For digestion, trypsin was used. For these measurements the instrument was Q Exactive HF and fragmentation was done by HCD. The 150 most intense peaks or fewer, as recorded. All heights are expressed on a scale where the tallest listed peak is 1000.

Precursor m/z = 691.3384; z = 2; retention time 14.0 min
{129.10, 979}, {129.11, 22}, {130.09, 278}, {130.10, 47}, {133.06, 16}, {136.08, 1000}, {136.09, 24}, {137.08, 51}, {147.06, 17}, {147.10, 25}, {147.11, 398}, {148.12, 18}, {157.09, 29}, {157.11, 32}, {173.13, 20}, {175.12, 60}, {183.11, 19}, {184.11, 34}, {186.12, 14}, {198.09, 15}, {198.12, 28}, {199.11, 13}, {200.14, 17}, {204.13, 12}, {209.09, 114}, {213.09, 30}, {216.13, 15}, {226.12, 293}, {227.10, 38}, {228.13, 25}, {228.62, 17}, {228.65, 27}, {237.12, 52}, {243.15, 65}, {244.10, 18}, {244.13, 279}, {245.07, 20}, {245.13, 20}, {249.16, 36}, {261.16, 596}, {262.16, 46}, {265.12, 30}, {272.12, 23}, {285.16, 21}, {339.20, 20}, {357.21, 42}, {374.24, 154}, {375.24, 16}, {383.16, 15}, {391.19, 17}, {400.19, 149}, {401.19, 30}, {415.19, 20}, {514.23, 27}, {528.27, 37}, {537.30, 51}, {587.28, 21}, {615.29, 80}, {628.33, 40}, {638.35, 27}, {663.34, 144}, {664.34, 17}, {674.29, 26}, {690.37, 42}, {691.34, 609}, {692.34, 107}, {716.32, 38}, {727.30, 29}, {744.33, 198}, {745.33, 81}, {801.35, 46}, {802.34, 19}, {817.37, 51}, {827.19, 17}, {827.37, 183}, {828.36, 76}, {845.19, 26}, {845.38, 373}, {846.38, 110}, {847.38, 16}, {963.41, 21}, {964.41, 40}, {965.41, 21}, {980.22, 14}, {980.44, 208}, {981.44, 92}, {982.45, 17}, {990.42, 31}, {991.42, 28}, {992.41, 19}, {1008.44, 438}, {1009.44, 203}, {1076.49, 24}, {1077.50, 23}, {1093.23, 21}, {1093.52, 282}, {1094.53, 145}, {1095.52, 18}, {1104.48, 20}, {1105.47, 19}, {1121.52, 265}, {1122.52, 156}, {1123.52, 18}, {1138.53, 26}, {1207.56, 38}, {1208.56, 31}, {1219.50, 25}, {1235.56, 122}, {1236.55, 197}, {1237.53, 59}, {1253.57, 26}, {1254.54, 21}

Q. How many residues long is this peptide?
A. 11 amino acid residues.

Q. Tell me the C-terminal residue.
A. K (lysine).

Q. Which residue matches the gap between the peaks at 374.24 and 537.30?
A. The gap equals 163.06 and corresponds to tyrosine (Y), which has a residue mass of 163.06.

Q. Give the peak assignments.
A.
147.11: y1+ +K
261.16: y2+ +N
374.24: y3+ +L
537.30: y4+ +Y
638.35: y5+ +T
285.16: b2+ +RQ
400.19: b3+ +D
514.23: b4+ +N
615.29: b5+ +T
744.33: b6+ +E
845.38: b7+ +T
1008.44: b8+ +Y
1121.52: b9+ +L
1235.56: b10+ +N
129.10: y1-H2O+
130.09: y1-NH3+
243.15: y2-H2O+
244.13: y2-NH3+
357.21: y3-NH3+
1207.56: y10-H2O+
383.16: b3-NH3+
727.30: b6-NH3+
827.37: b7-H2O+
990.42: b8-H2O+
129.11: a1+
980.44: a8+
1093.52: a9+
691.34: p++
200.14: LN-CO internal
228.13: LN internal
237.12: TY-CO internal
265.12: TY internal
136.08: immonium Y
130.10: y1-H2O+ 13C
137.08: immonium Y 13C
148.12: y1+ 13C
262.16: y2+ 13C
375.24: y3+ 13C
745.33: b6+ 13C
846.38: b7+ 13C
847.38: b7+ 13C2
981.44: a8+ 13C
982.45: a8+ 13C2
991.42: b8-H2O+ 13C
1009.44: b8+ 13C
1094.53: a9+ 13C
1095.52: a9+ 13C2
1122.52: b9+ 13C
1123.52: b9+ 13C2
1208.56: y10-H2O+ 13C

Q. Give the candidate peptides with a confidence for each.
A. RQDNTETYLNK
Assignment confidence: firm, 99%

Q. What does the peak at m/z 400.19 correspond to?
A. The annotation at m/z 400.19 is b3+, which stands for the first 3 residues (RQD), charge 1+.

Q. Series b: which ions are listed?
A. b2, b3, b4, b5, b6, b7, b8, b9 and b10.

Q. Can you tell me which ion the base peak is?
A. m/z: 136.08 | Ion: immonium Y | Description: the immonium ion of tyrosine